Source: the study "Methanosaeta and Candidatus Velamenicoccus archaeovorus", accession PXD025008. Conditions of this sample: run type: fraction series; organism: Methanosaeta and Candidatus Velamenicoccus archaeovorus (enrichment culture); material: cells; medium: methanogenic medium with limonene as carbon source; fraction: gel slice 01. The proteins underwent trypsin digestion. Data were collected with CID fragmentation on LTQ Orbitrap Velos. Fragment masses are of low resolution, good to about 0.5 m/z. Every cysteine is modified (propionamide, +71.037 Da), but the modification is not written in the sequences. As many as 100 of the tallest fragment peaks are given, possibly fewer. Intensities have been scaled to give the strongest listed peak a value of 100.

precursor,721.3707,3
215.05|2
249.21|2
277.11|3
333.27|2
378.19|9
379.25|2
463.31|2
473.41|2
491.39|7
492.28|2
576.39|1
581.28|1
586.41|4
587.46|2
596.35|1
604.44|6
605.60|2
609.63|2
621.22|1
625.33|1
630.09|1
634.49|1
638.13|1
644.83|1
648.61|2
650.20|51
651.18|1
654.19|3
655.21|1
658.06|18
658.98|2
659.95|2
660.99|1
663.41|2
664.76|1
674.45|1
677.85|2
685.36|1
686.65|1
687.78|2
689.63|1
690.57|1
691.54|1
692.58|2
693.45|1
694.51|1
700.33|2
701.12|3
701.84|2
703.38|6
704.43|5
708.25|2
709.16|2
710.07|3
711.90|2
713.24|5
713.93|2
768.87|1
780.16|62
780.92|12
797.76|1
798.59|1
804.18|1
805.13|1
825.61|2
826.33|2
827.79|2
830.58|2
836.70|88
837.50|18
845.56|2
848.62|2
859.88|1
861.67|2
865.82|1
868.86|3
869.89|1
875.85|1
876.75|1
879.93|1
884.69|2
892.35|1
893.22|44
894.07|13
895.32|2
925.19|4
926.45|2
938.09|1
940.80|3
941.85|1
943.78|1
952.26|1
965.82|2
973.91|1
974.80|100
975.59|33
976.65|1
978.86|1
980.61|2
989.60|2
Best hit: TLYILDEPTTGLHFADVEK
Match probability: 0.99
PTMs: none
Theoretical neutral mass: 2161.0943 Da
Precursor error: -1.9 ppm
Cleavages seen: 6 of 18
Peak labels:
708.25	y6
658.06	y12 2+
780.16	y14 2+
836.70	y15 2+
893.22	y16 2+
974.80	y17 2+
650.20	y17 3+
215.05	b2
378.19	b3
491.39	b4
604.44	b5
586.41	b5-H2O
379.25	b3 iso1
492.28	b4 iso1
587.46	b5-H2O iso1
605.60	b5 iso1